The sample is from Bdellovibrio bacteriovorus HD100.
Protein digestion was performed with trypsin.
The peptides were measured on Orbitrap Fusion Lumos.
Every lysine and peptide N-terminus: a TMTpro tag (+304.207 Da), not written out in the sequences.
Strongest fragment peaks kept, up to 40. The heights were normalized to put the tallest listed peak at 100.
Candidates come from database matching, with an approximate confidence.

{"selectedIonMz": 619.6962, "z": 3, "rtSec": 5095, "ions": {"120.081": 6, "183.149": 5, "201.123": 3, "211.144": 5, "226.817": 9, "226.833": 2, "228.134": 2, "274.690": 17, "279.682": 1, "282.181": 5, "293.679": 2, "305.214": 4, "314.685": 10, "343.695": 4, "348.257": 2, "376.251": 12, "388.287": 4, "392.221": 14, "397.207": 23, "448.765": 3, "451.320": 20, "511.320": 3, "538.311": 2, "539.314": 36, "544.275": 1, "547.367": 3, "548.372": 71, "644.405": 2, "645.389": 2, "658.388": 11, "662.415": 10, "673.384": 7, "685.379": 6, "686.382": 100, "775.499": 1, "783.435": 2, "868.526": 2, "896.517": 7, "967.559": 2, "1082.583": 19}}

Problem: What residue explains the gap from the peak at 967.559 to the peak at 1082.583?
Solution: The gap is 115.024, which matches aspartate (D), residue mass 115.027.

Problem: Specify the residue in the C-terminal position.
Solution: Lysine, K.

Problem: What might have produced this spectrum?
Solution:
1) AYFPLADLNPK 99%

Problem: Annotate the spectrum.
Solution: 451.320 (y1 +K), 548.372 (y2 +P), 274.690 (y2(2+)), 662.415 (y3 +N), 775.499 (y4 +L), 376.251 (b1 +A), 539.314 (b2 +Y), 686.382 (b3 +F), 783.435 (b4 +P), 896.517 (b5 +L), 967.559 (b6 +A), 1082.583 (b7 +D), 644.405 (y3-H2O), 645.389 (y3-NH3), 348.257 (a1), 511.320 (a2), 658.388 (a3), 868.526 (a5), 183.149 (internal-PL-CO), 211.144 (internal-PL), 228.134 (internal-LN), 282.181 (internal-PLA), 397.207 (internal-PLAD), 120.081 (Imm-F), 305.214 (whole tag)

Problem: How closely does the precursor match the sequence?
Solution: Calculated m/z: 619.6970; error: -1.4 ppm.

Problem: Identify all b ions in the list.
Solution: b1, b2, b3, b4, b5, b6 and b7.

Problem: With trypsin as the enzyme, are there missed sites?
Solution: It has none.